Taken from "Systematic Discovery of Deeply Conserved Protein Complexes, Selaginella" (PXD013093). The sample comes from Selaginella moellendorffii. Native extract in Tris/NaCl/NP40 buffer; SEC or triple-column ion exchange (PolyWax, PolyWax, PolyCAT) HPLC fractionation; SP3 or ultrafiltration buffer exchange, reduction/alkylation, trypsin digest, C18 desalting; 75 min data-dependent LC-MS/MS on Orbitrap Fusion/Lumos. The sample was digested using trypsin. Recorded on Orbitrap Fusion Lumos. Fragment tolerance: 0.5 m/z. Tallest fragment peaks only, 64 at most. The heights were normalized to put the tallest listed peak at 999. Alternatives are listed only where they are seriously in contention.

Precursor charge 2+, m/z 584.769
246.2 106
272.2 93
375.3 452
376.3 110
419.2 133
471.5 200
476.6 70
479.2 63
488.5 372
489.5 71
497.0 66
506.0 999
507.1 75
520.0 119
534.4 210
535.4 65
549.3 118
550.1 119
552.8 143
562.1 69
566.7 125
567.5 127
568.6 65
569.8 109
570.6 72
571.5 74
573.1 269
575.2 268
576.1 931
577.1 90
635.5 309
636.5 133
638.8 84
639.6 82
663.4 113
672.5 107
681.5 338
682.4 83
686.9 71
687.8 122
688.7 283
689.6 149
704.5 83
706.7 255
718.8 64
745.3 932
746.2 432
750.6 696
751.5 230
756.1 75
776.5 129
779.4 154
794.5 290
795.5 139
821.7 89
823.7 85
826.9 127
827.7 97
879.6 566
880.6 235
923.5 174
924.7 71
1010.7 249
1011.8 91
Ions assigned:
- y2 +AR, 246.2
- y3 +E, 375.3
- y4 +I, 488.5
- y5 +F, 635.5
- y6 +D, 750.6
- y7 +E, 879.6
- y8 +M, 1010.7
- y8^2+, 506.0
- b4, 419.2
- b5 +D, 534.4
- b6 +F, 681.5
- b7 +I, 794.5
- b8 +E, 923.5
- y8-H2O^2+, 497.0
- b3-H2O, 272.2
- b6-H2O, 663.4
- b7-H2O, 776.5
- p-H2O^2+, 576.1
- y3 isotope, 376.3
- y4 isotope, 489.5
- b5 isotope, 535.4
- y5 isotope, 636.5
- b6 isotope, 682.4
- y6 isotope, 751.5
- b7 isotope, 795.5
- y7 isotope, 880.6
- b8 isotope, 924.7
- y8 isotope, 1011.8
Proposed sequence: ASMEDFIEAR, probability 99%
Molecular formula: C49H77N13O18S
Theoretical neutral mass: 1167.5230 Da
Protein: protein-serine/threonine phosphatase (SELMODRAFT_146683, D8RFG6)
Measured neutral mass: 1167.523 Da
Stretches of unproven order: A1-S2, A9-R10